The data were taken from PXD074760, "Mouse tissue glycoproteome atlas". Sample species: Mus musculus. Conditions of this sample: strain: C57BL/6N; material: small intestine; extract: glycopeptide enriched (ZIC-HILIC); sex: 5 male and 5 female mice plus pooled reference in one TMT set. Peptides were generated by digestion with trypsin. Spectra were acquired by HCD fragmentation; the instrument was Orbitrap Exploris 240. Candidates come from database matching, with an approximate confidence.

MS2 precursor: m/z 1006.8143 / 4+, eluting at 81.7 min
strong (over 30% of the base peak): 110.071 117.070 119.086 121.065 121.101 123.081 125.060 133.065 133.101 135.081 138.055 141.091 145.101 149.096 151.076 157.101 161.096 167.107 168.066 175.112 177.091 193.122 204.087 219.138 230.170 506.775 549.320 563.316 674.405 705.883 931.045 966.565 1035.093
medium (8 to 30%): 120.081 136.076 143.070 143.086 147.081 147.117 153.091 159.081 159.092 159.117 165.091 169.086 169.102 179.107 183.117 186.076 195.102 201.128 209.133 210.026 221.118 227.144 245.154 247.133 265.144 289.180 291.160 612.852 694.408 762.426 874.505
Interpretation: [+229.1629]-VIHDNFGIVEGLMTTVHAITATQK[+229.1629]TVDGPSGK[+229.1629]
How sure: probable, 90%
Calculated mass: 4023.2072 Da; Intensity explained: 29%; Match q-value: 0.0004; Order taken from the database: V1-D4, N5-G7, E10-G11, M13-V16, T20-D27, G28-K32
What each peak is:
674.405	y5
874.505	y13^2
931.045	y14^2
966.565	y15^2
1035.093	y16^2
694.408	b4
506.775	b7^2
563.316	b8^2
612.852	b9^2
705.883	b11^2
762.426	b12^2
110.071	immonium H
120.081	immonium F
230.170	tag ion